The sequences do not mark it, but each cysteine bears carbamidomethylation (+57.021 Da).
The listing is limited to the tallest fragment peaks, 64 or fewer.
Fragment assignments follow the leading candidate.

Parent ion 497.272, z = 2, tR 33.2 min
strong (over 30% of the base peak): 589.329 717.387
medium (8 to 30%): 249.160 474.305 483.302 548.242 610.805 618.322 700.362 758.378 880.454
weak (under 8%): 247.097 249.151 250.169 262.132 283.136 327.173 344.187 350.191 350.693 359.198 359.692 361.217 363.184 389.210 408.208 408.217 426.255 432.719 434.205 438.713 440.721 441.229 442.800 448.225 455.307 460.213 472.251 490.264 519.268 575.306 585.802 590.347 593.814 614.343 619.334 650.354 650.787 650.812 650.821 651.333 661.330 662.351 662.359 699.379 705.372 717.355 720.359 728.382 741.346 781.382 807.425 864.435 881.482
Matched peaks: a2 (249.16); y3-NH3 (344.19); y6-H2O^2 (350.19); y6^2 (359.20); y3 (361.22); internal DLSR (472.25); y4 (474.31); y5 (589.33); y6-H2O (699.38); y6-NH3 (700.36); y6 (717.39); b6 (720.36); y7 (880.45)
Interpretation: LYQDLSRV (confidence 99%)
Modifications: none | Formula: C44H72N12O14 | Intensity explained: 58% | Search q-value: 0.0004 | From protein: FUZ/MON1/HPS1 first Longin domain-containing protein (NEF87_000732, A0ABY6HLR8) | Protein positions: 118-125 | Organism: Candidatus Lokiarchaeum

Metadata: Sample organism: Candidatus Lokiarchaeum ossiferum. Sample conditions: material: formaldehyde-crosslinked cell lysate; treatment: anti-Lokiactin antibody pull-down; extract: immunoprecipitation, on-bead digest. Proteolysis was carried out with trypsin. Recorded on timsTOF HT.